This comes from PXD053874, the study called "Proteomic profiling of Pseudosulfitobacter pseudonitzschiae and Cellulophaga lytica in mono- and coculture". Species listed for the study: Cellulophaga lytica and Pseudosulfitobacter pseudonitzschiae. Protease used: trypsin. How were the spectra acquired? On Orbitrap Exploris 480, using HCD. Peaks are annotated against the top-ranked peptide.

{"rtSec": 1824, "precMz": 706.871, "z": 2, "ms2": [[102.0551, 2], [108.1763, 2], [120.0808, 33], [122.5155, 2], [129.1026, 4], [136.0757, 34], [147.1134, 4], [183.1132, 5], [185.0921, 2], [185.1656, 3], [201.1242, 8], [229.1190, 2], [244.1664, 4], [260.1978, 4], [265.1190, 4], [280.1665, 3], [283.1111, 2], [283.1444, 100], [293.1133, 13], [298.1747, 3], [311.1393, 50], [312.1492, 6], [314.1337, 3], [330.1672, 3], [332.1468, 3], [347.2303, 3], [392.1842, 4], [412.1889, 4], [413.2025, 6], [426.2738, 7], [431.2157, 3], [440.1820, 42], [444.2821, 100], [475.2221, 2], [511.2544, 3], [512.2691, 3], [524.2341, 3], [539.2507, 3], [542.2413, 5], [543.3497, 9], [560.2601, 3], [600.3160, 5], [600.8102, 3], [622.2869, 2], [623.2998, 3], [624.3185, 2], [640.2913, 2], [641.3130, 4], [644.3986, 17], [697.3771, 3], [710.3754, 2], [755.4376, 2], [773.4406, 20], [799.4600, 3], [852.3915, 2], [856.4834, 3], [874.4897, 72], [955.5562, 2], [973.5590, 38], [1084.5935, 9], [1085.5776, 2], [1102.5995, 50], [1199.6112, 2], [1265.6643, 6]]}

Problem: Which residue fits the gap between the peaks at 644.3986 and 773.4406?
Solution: The spacing comes out at 129.0420. That corresponds to glutamate (E), residue mass 129.0426.

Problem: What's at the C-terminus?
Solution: K, lysine.

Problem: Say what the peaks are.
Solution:
y1	147.1134
y2	260.1978
y3	347.2303
y4	444.2821
y5	543.3497
y6	644.3986
y7	773.4406
y8	874.4897
y9	973.5590
y10	1102.5995
y11	1265.6643
b2	311.1393
b3	440.1820
b4	539.2507
y1-H2O	129.1026
y4-H2O	426.2738
y7-H2O	755.4376
y8-H2O	856.4834
y9-H2O	955.5562
y10-H2O	1084.5935
y10-NH3	1085.5776
b5-H2O	622.2869
a2	283.1444
a3	412.1889
a4	511.2544
int VT-H2O	183.1132
int PS	185.0921
int VT	201.1242
int EV	229.1190
int YE-CO	265.1190
int TVP-H2O	280.1665
int YE	293.1133
int TVP	298.1747
int TET-H2O	314.1337
int EVT	330.1672
int TET	332.1468
int YEV	392.1842
int VTET	431.2157
Imm-E	102.0551
Imm-F	120.0808
Imm-Y	136.0757

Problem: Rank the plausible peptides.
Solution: FYEVTETVPSLK
Chance of being right: 99%
Competing matches: n/a

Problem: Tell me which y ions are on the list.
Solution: y1, y2, y3, y4, y5, y6, y7, y8, y9, y10 and y11.

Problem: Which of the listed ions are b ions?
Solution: b2, b3 and b4.

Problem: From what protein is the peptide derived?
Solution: Aminoglycoside phosphotransferase (Celly_1374, F0RHT7, Cellulophaga lytica), residues 79 to 90.

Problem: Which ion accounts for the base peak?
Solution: m/z 444.2821: y4, the last 4 residues (PSLK), charge 1+.